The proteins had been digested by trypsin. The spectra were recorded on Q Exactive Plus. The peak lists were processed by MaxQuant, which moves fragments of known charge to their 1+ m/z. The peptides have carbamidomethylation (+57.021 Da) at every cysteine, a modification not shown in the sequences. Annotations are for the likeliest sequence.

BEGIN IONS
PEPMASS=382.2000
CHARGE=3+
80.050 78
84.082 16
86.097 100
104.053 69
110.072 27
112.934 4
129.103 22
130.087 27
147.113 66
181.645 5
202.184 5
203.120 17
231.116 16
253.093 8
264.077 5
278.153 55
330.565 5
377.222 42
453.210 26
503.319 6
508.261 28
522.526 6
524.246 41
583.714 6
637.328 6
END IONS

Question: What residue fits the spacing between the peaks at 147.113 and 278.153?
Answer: The two peaks differ by 131.040; this matches methionine (M), residue mass 131.040.

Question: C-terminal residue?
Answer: Lysine (K).

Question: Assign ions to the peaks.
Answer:
  147.113 y1 +K
  278.153 y2 +M
  377.222 y3 +V
  508.261 y4 +M
  453.210 b4
  524.246 b5 +A
  637.328 b6 +L
  129.103 y1-H2O
  130.087 y1-NH3
  203.120 int(MV-CO)
  231.116 int(MV)
  253.093 int(HD)
  84.082 imm K-NH3
  86.097 imm L/I
  104.053 imm M
  110.072 imm H

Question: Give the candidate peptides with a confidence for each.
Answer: {"SLHDALMVMK": 0.99}

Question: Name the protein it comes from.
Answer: Archaeal thermosome (ths5, A0A060HJE7), residues 395 to 404.

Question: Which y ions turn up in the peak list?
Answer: y1, y2, y3 and y4.